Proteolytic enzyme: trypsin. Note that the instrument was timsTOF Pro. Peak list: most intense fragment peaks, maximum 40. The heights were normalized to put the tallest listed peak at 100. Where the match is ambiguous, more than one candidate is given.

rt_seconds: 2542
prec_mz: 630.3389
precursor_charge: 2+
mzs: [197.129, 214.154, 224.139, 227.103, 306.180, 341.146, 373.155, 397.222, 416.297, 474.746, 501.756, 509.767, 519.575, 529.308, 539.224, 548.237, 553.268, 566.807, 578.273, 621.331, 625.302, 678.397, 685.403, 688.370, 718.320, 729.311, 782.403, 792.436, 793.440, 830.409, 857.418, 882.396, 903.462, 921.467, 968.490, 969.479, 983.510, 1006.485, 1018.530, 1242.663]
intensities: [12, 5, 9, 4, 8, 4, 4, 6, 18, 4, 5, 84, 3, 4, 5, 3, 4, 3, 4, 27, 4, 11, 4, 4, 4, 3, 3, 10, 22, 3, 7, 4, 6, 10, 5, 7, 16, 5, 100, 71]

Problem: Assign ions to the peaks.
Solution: 416.297 is y3 +LKR | 678.397 is y5 +FD | 792.436 is y6 +N | 921.467 is y7 +E | 1018.530 is y8 +P | 509.767 is y8^2 | 903.462 is y7-18 | 224.139 is b2-18 | 214.154 is a2 | 621.331 is parent-18^2 | 227.103 is internal PE | 341.146 is internal PEN

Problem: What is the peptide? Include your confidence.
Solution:
* QLPENFDLKR	99%

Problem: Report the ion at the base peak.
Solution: The peak at m/z 1018.530 comes from y8, that is, the last 8 residues (PENFDLKR), charge 1+.

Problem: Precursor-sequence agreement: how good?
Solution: That is an error of -3.0 ppm, since the calculated m/z is 630.3408.

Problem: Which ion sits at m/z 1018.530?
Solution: mz=1018.530; ion=y8; description=the last 8 residues (PENFDLKR), charge 1+